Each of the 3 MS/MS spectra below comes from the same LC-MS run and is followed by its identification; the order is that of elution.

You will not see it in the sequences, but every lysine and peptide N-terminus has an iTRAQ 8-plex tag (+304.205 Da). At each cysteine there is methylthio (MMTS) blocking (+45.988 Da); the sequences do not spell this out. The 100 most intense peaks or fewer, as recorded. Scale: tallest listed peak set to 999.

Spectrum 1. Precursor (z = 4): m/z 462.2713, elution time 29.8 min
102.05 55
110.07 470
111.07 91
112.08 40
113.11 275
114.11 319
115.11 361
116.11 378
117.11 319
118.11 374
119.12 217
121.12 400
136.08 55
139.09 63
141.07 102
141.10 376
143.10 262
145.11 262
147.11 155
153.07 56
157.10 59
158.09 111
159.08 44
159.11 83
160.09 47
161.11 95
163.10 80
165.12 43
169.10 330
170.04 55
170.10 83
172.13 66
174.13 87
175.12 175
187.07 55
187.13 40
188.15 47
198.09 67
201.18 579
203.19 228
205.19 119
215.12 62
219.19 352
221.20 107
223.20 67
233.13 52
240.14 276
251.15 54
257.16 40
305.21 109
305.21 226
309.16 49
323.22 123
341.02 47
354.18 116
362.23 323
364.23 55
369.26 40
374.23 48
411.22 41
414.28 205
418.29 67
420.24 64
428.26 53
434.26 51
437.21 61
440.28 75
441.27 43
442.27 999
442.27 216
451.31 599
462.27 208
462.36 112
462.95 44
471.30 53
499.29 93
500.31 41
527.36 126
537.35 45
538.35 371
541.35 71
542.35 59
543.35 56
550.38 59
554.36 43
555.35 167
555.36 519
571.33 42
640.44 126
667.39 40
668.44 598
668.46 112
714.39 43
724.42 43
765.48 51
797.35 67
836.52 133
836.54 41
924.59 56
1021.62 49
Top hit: HLIPAANTGESK [99%]
Precursor error: -0.5 ppm | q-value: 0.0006 | Organism: Homo sapiens | Stretches of unproven order: A6-N7
Identified fragments: y1+ = 451.31 | b3+ = 668.44 | b2+ = 555.36 | Imm-H = 110.07 | tag reporter = 121.12 | tag reporter = 116.11 | tag reporter = 118.11 | y2+ = 538.35 | tag reporter = 115.11 | tag reporter = 117.11 | tag reporter = 114.11 | int(PAA) = 240.14 | tag reporter = 113.11 | whole tag = 305.21 | tag reporter = 119.12 | b1+ = 442.27 | parent++++ = 462.27 | a1+ = 414.28 | b5+ = 836.52 | a3+ = 640.44 | a2+ = 527.36 | int(PAAN) = 354.18 | Imm-E = 102.05 | b4+ = 765.48 | b7+ = 1021.62 | b2-H2O+ = 537.35 | y4+ = 724.42 | y3+ = 667.39

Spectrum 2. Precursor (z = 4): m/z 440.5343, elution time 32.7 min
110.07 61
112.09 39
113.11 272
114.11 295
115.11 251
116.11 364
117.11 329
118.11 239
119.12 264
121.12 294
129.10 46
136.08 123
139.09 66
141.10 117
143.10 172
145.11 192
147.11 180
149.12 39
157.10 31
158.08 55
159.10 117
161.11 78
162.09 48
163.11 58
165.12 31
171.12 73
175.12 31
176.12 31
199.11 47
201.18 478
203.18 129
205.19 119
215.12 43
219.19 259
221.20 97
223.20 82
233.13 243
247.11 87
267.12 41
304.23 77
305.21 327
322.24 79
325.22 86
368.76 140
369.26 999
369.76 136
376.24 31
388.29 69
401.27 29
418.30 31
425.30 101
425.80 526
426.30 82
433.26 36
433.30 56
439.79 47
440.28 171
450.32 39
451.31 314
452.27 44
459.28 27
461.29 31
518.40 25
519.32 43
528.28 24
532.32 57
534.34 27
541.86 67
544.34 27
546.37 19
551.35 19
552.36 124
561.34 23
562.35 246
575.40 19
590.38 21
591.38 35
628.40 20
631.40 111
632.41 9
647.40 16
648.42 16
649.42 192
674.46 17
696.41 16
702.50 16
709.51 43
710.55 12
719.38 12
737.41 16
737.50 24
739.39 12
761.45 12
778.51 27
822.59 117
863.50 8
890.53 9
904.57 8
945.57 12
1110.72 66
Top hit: KIPYPTK [95%]
Precursor error: -5.2 ppm | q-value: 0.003 | Organism: Homo sapiens | Stretches of unproven order: P3-Y4
Identified fragments: b1++ = 369.26 | b2++ = 425.80 | tag reporter = 116.11 | tag reporter = 117.11 | whole tag = 305.21 | y1+ = 451.31 | tag reporter = 114.11 | tag reporter = 121.12 | tag reporter = 113.11 | tag reporter = 119.12 | tag reporter = 115.11 | tag reporter = 118.11 | y3+ = 649.42 | b1++ isotope = 369.76 | y2+ = 552.36 | Imm-Y = 136.08 | a2+ = 822.59 | y3-H2O+ = 631.40 | y3++ = 325.22 | b2++ isotope = 426.30 | b4+ = 1110.72 | a1+ = 709.51 | y3-H2O+ isotope = 632.41

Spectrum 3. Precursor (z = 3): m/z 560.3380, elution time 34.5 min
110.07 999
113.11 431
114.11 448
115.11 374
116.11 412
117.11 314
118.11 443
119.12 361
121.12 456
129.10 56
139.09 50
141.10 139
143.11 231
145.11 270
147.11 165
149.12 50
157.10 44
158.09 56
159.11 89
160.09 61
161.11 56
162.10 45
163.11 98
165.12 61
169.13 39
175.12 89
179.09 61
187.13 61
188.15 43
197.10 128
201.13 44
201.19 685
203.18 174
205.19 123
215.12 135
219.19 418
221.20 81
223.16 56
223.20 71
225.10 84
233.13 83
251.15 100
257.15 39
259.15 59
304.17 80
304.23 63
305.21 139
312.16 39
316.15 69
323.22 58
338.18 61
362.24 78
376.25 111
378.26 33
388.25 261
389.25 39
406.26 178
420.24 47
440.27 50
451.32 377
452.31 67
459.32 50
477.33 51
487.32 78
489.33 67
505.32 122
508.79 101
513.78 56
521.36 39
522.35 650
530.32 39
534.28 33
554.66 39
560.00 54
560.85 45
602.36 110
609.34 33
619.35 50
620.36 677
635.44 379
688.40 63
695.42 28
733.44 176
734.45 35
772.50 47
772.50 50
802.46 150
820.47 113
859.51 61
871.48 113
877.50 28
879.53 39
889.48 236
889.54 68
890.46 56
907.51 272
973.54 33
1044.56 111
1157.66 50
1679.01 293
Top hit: TVDLSSHLAK [99%]
Precursor error: +2.8 ppm | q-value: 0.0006 | Organism: Homo sapiens | Stretches of unproven order: none
Identified fragments: Imm-H = 110.07 | b3+ = 620.36 | y2+ = 522.35 | tag reporter = 121.12 | tag reporter = 114.11 | tag reporter = 118.11 | tag reporter = 113.11 | tag reporter = 116.11 | y3+ = 635.44 | y1+ = 451.32 | tag reporter = 115.11 | tag reporter = 119.12 | tag reporter = 117.11 | b6+ = 907.51 | b6-H2O+ = 889.48 | b1+ = 406.26 | b4+ = 733.44 | b5-H2O+ = 802.46 | b2+ = 505.32 | b5+ = 820.47 | b7+ = 1044.56 | int(HL) = 251.15 | b2-H2O+ = 487.32 | int(DLS) = 316.15 | int(HL-CO) = 223.16 | b7-H2O++ = 513.78 | a2+ = 477.33 | b8+ = 1157.66 | y4+ = 772.50 | y7++ = 530.32 | parent-NH3+++ = 554.66 | b4+ isotope = 734.45 | a1+ = 378.26

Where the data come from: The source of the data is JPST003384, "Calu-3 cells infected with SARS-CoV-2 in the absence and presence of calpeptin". The specimen is from Homo sapiens. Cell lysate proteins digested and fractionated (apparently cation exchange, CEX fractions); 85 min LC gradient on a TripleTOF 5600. Sample details: strain: Calu-3; material: cells. Digest: trypsin. The spectra were recorded on TripleTOF 5600.